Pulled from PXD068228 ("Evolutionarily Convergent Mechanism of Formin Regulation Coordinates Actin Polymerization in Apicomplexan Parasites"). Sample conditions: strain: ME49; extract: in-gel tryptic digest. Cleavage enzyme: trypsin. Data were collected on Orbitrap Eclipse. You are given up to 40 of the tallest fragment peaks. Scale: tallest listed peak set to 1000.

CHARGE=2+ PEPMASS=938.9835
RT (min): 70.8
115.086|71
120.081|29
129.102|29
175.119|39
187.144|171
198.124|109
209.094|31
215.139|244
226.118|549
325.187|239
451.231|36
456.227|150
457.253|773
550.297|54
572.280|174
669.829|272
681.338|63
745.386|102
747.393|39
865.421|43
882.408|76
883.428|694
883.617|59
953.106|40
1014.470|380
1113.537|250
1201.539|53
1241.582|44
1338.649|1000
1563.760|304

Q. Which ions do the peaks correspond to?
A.
| m/z | ion |
|---|---|
| 175.119 | y1 +R |
| 457.253 | y4 +PQG |
| 572.280 | y5 +D |
| 883.428 | y8 +PVD |
| 1014.470 | y9 +M |
| 1113.537 | y10 +V |
| 1338.649 | y12 +PQ |
| 669.829 | y12++ |
| 1563.760 | y14 +PQ |
| 215.139 | b2 +TL |
| 865.421 | y8-H2O |
| 187.144 | a2 |
| 198.124 | int PQ-CO |
| 226.118 | int PQ |
| 325.187 | int VPQ |
| 451.231 | int PQPQ |
| 456.227 | int PQVM |
| 550.297 | int PQPQV |
| 681.338 | int PQPQVM |

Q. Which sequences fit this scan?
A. TLVPQPQVMPVDDPQGR
Confidence in the match: 0.99

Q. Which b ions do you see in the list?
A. b2.